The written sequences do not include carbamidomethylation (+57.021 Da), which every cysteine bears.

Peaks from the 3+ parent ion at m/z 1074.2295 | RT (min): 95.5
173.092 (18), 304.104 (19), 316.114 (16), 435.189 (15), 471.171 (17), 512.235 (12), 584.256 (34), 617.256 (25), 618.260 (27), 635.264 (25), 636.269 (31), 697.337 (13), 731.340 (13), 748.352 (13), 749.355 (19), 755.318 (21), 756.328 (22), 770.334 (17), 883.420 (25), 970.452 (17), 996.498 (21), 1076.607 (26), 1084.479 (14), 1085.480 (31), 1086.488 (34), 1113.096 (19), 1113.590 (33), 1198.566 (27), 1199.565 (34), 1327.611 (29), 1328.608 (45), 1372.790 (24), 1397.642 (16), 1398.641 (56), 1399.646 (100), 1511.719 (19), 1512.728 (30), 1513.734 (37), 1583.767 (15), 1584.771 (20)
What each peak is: 1076.607 is y9, 1372.790 is y12 +PAK, 1113.096 is y20(2+), 584.256 is b5, 697.337 is b6 +I, 883.420 is b7 +W, 996.498 is b8 +L, 1113.590 is y20(2+) 13C
Rank 1: IPEDEIWLPEPESVDVPAKPITTTFLQR [0.60]; or none of these [0.40]
Precursor neutral mass: 3219.667 Da
Likely co-fragmented peptide: TAFDEAIAELDTLNEDSYK (2+, m/z 1073.00): 173.092 is b2, 435.189 is b4, 512.235 is y4, 635.264 is b6, 748.352 is b7, 755.318 is y6, 1084.479 is y9, 1397.642 is y12

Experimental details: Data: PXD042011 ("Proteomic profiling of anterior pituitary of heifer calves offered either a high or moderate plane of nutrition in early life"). The biological material was derived from Bos taurus. Proteins were subjected to digestion with trypsin. Setup: Q Exactive HF, HCD.